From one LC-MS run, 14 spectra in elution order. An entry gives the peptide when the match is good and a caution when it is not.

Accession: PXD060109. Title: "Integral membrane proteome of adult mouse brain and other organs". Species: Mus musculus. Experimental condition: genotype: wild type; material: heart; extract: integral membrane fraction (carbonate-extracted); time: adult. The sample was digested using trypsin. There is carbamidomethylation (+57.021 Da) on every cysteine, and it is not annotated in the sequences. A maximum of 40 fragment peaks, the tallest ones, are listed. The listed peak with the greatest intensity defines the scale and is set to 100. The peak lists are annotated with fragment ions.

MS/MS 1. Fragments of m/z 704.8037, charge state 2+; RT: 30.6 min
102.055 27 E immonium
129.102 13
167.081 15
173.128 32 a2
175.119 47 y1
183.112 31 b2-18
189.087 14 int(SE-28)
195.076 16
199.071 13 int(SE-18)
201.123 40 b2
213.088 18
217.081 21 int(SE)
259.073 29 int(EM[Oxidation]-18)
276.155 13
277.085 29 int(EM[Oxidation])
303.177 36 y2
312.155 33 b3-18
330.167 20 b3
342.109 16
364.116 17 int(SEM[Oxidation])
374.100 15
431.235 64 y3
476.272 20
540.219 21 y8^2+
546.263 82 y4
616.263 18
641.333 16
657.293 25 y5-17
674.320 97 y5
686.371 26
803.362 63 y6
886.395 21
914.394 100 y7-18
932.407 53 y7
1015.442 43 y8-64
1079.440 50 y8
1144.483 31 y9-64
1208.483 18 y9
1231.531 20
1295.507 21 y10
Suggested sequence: LSEM[Oxidation]T[Formyl]EQDQQR (strong)
Chemical formula: C54H89N17O25S
Precursor mass error: -0.6 ppm
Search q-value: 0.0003

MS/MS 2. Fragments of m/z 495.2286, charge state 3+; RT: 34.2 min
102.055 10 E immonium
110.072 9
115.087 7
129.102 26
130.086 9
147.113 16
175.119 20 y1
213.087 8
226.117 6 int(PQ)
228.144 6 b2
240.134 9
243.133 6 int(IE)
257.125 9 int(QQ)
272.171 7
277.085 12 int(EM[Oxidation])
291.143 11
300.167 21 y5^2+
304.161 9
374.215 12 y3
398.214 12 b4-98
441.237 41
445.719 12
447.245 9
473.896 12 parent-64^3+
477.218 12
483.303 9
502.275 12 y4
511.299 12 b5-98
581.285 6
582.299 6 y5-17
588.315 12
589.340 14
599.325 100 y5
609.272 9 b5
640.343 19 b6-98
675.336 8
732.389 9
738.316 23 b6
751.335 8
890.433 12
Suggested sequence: RAS[Phospho]TIEM[Oxidation]PQQAR (strong); else RAST[Phospho]IEM[Oxidation]PQQAR (very weak)
Chemical formula: C56H99N20O23PS
Precursor mass error: -0.7 ppm

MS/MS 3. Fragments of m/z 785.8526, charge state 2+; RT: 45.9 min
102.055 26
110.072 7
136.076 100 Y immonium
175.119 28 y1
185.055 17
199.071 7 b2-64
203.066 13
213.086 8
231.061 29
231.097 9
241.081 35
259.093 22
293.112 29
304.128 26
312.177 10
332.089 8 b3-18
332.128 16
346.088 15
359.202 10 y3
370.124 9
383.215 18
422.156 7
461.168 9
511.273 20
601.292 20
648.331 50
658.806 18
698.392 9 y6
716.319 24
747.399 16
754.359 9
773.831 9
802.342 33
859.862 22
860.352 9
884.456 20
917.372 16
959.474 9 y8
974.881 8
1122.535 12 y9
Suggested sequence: S[Formyl]M[Oxidation]SVYCTPNKPSR (very weak); else SM[Oxidation]S[Formyl]VYCTPNKPSR (very weak); else [Formyl]-SM[Oxidation]SVYCTPNKPSR (very weak)

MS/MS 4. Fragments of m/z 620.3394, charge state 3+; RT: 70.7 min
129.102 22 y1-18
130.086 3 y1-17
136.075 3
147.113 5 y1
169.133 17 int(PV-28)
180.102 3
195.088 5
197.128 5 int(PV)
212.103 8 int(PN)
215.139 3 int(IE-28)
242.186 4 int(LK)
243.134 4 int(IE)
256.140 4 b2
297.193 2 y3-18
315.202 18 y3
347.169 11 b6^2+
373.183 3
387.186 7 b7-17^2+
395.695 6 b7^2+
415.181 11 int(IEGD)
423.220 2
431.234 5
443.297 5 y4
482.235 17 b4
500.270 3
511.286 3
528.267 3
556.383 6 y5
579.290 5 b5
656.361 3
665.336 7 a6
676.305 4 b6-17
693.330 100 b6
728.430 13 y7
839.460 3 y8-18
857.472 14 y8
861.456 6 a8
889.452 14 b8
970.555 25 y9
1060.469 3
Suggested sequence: [Formyl]-ARPEPNPVIEGDLKPAK (strong)
Chemical formula: C82H135N23O26
Precursor mass error: +0.8 ppm
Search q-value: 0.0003

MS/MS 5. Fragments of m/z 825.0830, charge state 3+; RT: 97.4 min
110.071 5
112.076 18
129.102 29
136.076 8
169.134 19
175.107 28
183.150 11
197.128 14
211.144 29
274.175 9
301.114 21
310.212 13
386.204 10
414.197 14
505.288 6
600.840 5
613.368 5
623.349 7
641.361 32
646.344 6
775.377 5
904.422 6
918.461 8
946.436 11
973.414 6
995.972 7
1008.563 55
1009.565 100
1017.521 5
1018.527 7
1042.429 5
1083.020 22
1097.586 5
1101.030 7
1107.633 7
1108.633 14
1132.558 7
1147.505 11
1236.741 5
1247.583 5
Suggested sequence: no reliable match

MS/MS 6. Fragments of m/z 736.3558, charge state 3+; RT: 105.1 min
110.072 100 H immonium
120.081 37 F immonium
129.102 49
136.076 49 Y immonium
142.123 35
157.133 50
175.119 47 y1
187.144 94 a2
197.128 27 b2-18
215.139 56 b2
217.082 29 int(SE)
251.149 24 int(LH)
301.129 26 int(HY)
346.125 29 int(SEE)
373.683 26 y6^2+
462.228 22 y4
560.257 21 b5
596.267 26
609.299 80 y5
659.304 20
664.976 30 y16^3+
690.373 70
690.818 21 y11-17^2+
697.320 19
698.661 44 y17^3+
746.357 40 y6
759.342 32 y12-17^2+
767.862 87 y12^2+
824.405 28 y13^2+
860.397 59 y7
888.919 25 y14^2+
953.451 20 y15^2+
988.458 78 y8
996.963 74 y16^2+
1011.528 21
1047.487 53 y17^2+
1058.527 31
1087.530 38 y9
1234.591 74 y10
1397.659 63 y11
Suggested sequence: ITSEELHYFVQNHFTS[Formyl]AR (weak); else ITSEELHYFVQNHFT[Formyl]SAR (very weak)

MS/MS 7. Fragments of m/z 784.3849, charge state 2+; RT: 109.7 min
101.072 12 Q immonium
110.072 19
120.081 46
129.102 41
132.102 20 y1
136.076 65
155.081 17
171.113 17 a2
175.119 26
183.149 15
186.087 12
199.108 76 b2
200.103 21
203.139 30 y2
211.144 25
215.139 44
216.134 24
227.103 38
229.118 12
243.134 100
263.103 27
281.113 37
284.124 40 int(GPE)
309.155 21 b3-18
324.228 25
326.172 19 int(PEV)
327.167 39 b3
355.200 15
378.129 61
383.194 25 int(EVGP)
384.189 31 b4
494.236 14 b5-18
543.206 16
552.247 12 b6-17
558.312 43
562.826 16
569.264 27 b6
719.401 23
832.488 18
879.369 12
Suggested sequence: [Formyl]-VAQGQGEGEVGPEVAL (weak)

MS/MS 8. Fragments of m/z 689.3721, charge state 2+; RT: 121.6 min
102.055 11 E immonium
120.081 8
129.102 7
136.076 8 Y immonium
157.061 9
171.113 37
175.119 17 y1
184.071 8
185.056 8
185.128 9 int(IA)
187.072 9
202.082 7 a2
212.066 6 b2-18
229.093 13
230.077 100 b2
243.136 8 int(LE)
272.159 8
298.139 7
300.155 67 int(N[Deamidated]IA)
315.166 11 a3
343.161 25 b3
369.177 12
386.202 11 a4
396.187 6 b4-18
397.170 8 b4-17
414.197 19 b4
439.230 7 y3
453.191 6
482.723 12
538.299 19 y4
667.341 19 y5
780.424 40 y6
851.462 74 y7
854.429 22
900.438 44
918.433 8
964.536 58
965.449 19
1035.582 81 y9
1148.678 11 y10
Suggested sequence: NN[Deamidated]IALALEVTYR (moderate); else N[Deamidated]NIALALEVTYR (very weak)

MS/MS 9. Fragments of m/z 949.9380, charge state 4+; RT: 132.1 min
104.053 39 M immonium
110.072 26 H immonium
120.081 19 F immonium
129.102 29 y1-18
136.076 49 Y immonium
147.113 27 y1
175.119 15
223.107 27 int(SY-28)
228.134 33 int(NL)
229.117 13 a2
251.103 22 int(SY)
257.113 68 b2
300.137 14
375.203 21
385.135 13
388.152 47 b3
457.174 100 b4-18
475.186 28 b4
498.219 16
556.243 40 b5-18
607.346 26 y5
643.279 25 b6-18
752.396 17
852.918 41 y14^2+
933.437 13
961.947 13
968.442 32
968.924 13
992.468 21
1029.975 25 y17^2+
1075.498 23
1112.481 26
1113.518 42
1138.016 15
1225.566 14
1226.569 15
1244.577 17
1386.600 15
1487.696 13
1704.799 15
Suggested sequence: [Formyl]-EVMSVSYASTNLEWLHGCPPPYHTFEEPTYVK (weak)

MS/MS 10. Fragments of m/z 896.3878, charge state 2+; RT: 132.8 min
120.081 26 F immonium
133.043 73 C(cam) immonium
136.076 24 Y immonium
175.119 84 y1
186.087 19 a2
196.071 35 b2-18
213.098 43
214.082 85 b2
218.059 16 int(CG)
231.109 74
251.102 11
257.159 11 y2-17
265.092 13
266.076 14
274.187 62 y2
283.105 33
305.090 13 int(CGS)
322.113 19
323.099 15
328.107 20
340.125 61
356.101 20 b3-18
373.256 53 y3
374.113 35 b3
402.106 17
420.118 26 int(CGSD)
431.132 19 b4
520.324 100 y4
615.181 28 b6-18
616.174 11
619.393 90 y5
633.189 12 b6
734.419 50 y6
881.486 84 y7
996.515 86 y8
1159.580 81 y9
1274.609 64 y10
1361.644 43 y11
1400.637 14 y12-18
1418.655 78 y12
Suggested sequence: [Formyl]-NACGSDYDFDVFVVR (strong)
Chemical formula: C78H110N20O27S
Precursor mass error: +2.3 ppm
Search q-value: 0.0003

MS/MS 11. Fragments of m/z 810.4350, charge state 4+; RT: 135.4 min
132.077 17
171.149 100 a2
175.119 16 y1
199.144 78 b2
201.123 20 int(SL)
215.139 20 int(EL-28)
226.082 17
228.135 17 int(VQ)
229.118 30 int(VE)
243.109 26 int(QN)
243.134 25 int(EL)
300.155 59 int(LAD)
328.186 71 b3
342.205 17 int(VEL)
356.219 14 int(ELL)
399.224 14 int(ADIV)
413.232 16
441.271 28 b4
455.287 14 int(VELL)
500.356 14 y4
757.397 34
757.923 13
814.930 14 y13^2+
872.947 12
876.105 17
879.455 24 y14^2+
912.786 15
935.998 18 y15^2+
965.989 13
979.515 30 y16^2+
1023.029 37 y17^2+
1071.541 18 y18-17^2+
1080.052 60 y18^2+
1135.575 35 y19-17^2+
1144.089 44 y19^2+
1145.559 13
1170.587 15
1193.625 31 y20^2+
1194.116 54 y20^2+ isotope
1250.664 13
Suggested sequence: VVELLADIVQNSSLEDS[Formyl]QIEKERDVILR (very weak); else VVELLADIVQNSSLEDSQIEK[Formyl]ERDVILR (very weak)

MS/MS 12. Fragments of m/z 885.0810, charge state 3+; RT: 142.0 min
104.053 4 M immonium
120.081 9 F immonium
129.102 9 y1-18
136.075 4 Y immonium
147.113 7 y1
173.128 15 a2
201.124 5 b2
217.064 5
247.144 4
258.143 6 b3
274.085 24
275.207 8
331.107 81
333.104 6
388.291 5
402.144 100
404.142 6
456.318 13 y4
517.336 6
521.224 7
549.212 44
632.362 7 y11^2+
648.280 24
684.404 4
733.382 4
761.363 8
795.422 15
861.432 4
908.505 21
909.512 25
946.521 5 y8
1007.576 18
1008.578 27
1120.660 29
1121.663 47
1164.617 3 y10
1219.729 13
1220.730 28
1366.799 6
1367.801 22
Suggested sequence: TVGMVAGDEESYEVFADLFDPVIK, carrying a sodium ion in place of a proton (+21.982 Da) at an undetermined site (weak)

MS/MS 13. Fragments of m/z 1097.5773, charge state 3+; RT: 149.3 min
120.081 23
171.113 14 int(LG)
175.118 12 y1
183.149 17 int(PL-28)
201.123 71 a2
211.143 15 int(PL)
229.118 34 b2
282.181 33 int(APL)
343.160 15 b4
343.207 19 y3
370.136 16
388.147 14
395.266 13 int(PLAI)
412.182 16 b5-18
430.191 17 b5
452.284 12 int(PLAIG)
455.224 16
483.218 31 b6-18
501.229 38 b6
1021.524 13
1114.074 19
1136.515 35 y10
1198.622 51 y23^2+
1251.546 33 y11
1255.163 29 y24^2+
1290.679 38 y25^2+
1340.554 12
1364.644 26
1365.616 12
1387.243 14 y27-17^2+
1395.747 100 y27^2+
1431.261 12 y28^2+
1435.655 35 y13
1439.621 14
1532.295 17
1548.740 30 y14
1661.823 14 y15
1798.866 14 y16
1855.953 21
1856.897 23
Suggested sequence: DLGGSAPLAIGLSVALGHLLAIDYT[Formyl]GCGINPAR (moderate)

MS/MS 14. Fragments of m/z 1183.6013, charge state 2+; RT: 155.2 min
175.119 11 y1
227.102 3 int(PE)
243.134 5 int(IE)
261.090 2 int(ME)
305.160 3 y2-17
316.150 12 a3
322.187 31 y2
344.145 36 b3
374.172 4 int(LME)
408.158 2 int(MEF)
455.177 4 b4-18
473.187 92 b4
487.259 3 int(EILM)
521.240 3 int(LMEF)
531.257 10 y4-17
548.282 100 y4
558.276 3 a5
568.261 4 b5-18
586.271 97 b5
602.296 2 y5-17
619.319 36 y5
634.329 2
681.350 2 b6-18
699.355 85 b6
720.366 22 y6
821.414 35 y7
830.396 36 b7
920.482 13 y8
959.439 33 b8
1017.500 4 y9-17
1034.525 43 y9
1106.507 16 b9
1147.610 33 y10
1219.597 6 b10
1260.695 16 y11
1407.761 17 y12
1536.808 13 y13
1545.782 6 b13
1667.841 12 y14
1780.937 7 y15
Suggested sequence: [Formyl]-SDIEILMEFLLNVTTAPEFR (strong)
Chemical formula: C107H168N24O34S
Precursor mass error: +0.2 ppm
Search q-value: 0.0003